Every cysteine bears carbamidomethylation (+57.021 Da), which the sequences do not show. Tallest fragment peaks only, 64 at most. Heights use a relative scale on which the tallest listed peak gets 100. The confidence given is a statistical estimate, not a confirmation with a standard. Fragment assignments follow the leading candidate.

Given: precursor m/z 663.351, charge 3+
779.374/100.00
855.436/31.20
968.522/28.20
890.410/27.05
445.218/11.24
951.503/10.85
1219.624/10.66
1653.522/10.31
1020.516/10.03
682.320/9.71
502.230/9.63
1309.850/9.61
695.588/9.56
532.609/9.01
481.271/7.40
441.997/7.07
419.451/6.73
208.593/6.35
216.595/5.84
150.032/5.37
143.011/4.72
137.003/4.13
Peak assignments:
- 445.218: y_8-H2O^2
- 481.271: b_5
- 502.230: internal PFADA
- 682.320: y_6
- 779.374: y_7
- 855.436: b_9
- 890.410: y_8-NH3
- 951.503: b_10-NH3
- 968.522: b_10
- 1020.516: y_9
Candidates:
  GPNIVGPYGILQPFADAMK (prob. 90%)
Modified residues: none; Chemical formula: C92H142N22O25S; Explained intensity: 73%; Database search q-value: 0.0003; Observed mass: 1987.031 Da; Residues the ladder does not order: G1-V5, G6-G9, L11-Q12, F14-K19

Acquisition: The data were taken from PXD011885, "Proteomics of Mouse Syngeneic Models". The material is from Mus musculus. Sample conditions: strain: 4T1; tumor type: breast cancer; extract: membrane-enriched fraction. The protein sample was treated with trypsin for digestion. Acquisition details: instrument Q Exactive, fragmentation HCD.